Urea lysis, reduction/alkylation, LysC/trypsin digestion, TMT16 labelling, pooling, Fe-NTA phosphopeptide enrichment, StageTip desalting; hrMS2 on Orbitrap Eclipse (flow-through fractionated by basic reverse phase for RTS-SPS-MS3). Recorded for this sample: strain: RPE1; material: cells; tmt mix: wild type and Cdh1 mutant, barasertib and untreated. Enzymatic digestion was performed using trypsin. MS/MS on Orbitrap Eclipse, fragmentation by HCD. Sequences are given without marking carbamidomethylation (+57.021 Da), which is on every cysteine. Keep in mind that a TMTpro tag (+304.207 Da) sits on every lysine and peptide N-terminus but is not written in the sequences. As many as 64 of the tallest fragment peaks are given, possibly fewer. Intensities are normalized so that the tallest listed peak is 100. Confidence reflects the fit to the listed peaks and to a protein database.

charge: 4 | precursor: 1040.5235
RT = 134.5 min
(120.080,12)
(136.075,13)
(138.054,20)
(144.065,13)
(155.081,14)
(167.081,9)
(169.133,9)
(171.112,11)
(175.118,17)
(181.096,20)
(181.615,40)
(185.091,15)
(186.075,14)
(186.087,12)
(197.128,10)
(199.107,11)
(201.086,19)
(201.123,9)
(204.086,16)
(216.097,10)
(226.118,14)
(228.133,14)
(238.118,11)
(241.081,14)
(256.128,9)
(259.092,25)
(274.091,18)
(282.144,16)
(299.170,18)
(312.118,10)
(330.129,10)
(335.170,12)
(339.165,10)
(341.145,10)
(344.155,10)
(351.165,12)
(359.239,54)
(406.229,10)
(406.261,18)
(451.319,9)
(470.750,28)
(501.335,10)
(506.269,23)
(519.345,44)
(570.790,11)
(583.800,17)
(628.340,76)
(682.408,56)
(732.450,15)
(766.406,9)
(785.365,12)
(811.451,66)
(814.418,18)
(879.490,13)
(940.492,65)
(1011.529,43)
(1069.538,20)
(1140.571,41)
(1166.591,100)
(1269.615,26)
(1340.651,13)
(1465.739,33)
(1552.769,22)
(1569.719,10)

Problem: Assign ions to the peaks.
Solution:
y1+ +R	175.118
y3+ +AL	359.239
y6+ +PGD	628.340
y7+ +W	814.418
y10+ +GPT	1069.538
y11+ +P	1166.591
y11++	583.800
y14+ +PTT	1465.739
y15+ +S	1552.769
b1+ +T	406.261
b2+ +L	519.345
b3+ +Y	682.408
b4+ +E	811.451
b5+ +E	940.492
b6+ +A	1011.529
b7+ +E	1140.571
b8+ +E	1269.615
b9+ +A	1340.651
b11+ +ND	1569.719
b2-H2O+	501.335
internal PG	155.081
internal SP-H2O	167.081
internal VA	171.112
internal PT-H2O	181.096
internal SP	185.091
internal AN	186.087
internal PT	199.107
internal EA	201.086
internal LS	201.123
internal SQ	216.097
internal QV	228.133
internal TPG-H2O	238.118
internal EE-H2O	241.081
internal TPG	256.128
internal EE	259.092
internal QVA	299.170
internal EEA-H2O	312.118
internal EEA	330.129
internal PGDA	341.145
internal SQQ	344.155
imm Y	136.075

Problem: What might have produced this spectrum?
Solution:
1. TLYEEAEEANDLSQQVANLAISPTTPGPTWPGDALR (0.99)